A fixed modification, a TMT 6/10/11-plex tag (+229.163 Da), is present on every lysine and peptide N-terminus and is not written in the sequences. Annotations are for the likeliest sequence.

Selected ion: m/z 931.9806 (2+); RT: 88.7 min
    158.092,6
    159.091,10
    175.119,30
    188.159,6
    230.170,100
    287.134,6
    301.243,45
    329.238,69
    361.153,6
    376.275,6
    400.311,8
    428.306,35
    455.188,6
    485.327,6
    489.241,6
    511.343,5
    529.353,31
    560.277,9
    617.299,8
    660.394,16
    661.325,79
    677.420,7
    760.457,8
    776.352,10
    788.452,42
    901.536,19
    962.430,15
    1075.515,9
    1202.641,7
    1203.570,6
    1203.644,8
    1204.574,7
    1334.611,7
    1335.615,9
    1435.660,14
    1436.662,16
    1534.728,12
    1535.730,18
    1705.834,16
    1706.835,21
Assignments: 175.119 (y1 +R); 489.241 (y4 +GQE); 560.277 (y5 +A); 661.325 (y6 +T); 776.352 (y7 +D); 962.430 (y8 +W); 1075.515 (y9 +I); 1203.570 (y10 +Q); 1334.611 (y11 +M); 1435.660 (y12 +T); 1534.728 (y13 +V); 329.238 (b1 +V); 428.306 (b2 +V); 529.353 (b3 +T); 660.394 (b4 +M); 788.452 (b5 +Q); 901.536 (b6 +I); 1202.641 (b8 +WD); 158.092 (y1-NH3); 287.134 (y2-NH3); 511.343 (b3-H2O); 301.243 (a1); 400.311 (a2); 760.457 (a5); 361.153 (int. TMQ); 159.091 (imm(W)); 230.170 (tag ion); 1203.644 (b8 isotope); 1204.574 (y10 isotope); 1335.615 (y11 isotope); 1436.662 (y12 isotope); 1535.730 (y13 isotope)
First choice: VVTMQIWDTAGQER
P(correct): 0.99
Molecular formula: C78[13C]4H132N21[15N]O25S
Calculated monoisotopic mass: 1861.9559 Da
Share of listed intensity explained: 90%
Bond coverage: 11 of 13
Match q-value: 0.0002
Species: Drosophila melanogaster
Observed mass: 1861.947 Da
Stretches of unproven order: G11-E13

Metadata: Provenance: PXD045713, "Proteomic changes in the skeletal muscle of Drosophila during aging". This sample is of Drosophila melanogaster origin. Sample details: run type: fraction series; strain: w1118; material: thorax (skeletal muscle), male; mixed conditions: age 1 week and 8 weeks; fraction: 2. Cleaved with trypsin. Data were collected with HCD fragmentation on Orbitrap Fusion.